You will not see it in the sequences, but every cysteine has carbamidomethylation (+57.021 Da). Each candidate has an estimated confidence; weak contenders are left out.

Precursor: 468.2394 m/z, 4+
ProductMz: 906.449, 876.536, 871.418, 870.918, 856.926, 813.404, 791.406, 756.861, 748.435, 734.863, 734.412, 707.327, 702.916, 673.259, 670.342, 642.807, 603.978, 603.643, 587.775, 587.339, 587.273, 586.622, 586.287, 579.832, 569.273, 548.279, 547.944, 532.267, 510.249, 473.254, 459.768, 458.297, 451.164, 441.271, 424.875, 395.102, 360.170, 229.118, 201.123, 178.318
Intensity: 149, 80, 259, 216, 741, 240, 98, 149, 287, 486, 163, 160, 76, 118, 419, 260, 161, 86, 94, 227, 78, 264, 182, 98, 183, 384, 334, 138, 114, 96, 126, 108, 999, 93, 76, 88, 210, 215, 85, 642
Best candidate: IDLVEFHPAYHELMR - confident, 99%
Mods: none | Formula: C86H128N22O23S | Theoretical neutral mass: 1868.9243 Da | Error: +2.2 ppm | Bond coverage: 10 of 14 | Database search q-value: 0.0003 | Order taken from the database: H7-H11
Marked peaks:
ion	m/z
c14++	856.926
c12++	734.863
c11++	670.342
y13+++ iso1	548.279
y13+++	547.944
y14+++ iso1	586.622
z10++	642.807
z14++ iso1	871.418
z13++	813.404
c5	587.339
z14++	870.918
b2	229.118
z9++	569.273
y14+++	586.287
c6	734.412
z11++	707.327
z12++	756.861
z4	532.267
y12+++	510.249
c4	458.297
c13++	791.406
b4	441.271
a2	201.123

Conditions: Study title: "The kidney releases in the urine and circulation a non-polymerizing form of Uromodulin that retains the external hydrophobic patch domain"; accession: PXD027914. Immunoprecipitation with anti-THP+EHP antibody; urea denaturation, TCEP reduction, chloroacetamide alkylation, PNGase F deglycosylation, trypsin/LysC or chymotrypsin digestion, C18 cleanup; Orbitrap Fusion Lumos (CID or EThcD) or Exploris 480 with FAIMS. Recorded for this sample: organism: Homo sapiens; method: Orbitrap Fusion Lumos, trypsin digest, EThcD. Protein digestion was performed with trypsin. These are EThcD spectra.